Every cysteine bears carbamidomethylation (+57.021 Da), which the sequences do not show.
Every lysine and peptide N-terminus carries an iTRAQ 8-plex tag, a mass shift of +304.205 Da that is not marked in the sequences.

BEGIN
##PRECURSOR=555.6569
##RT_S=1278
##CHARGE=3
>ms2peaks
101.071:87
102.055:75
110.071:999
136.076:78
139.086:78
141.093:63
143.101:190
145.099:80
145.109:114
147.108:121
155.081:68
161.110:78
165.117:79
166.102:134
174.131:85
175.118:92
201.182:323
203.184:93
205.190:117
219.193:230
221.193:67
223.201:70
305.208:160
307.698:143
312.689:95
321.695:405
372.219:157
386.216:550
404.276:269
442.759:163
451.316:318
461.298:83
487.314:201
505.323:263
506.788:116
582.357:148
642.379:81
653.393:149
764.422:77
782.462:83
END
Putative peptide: VTHELQAMK
Match confidence: 99%
Other contenders: none
Formula: C59[13C]14H125N19[15N]2O20S; Theoretical neutral mass: 1663.9541 Da; Precursor error: -3.1 ppm; Matched intensity: 61%; Bond coverage: 8 of 8; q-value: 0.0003; Precursor neutral mass: 1663.949 Da; Stretches of unproven order: none
Fragment matches:
451.32,y1
582.36,y2
653.39,y3
404.28,b1
505.32,b2
642.38,b3
321.70,b3^2+
386.22,b4^2+
442.76,b5^2+
506.79,b6^2+
764.42,y4-17
487.31,b2-18
312.69,b3-18^2+
101.07,immonium Q
102.06,immonium E
110.07,immonium H
305.21,intact tag

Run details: Cleaved with trypsin. Instrument = Q Exactive.